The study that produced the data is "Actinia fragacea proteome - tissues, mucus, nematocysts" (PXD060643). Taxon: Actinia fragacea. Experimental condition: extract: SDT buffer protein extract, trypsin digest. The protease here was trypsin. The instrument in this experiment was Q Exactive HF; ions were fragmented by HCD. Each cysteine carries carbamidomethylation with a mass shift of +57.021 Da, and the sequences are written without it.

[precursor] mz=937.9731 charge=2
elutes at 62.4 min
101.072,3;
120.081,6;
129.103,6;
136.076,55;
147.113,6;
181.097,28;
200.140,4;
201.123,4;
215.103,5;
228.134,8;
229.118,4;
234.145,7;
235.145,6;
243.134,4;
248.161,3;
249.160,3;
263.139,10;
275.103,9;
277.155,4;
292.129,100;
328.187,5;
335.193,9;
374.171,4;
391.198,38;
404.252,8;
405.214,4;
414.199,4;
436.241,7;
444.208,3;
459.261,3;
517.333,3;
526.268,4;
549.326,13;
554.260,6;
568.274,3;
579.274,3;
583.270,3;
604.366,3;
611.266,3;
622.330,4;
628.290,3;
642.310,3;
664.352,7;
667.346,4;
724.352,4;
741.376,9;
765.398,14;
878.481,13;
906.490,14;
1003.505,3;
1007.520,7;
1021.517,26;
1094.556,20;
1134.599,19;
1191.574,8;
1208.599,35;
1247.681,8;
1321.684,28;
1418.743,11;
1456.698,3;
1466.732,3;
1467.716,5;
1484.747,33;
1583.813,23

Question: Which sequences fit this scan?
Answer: YQVYLNSELTDLTSTK (confidence 0.99)

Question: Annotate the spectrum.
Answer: immonium Q = 101.072; y(1)-H2O = 129.103; immonium Y = 136.076; y(1) = 147.113; QV-CO internal = 200.140; DL-CO internal = 201.123; QV internal = 228.134; DL internal = 229.118; VY-CO internal = 235.145; EL internal = 243.134; y(2) = 248.161; YL-CO internal = 249.160; VY internal = 263.139; b(2)-NH3 = 275.103; YL internal = 277.155; b(2) = 292.129; y(3) = 335.193; b(3)-NH3 = 374.171; b(3) = 391.198; y(4) = 436.241; LNSE internal = 444.208; a(4) = 526.268; y(5) = 549.326; b(4) = 554.260; y(6) = 664.352; b(5) = 667.346; y(7) = 765.398; y(8) = 878.481; y(9) = 1007.520; y(10) = 1094.556; y(11)-NH3 = 1191.574; y(11) = 1208.599; y(12) = 1321.684; y(13)-H2O = 1466.732; y(13)-NH3 = 1467.716; y(13) = 1484.747; y(14) = 1583.813

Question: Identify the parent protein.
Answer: Cytokine receptor-like factor 3 (LOC116299316, A0A6P8I5H9, Actinia tenebrosa), residues 24 to 39.

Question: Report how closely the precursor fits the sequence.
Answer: Compared with the calculated m/z (937.9727), the error amounts to +0.4 ppm.

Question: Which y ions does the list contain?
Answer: y1, y2, y3, y4, y5, y6, y7, y8, y9, y10, y11, y12, y13 and y14.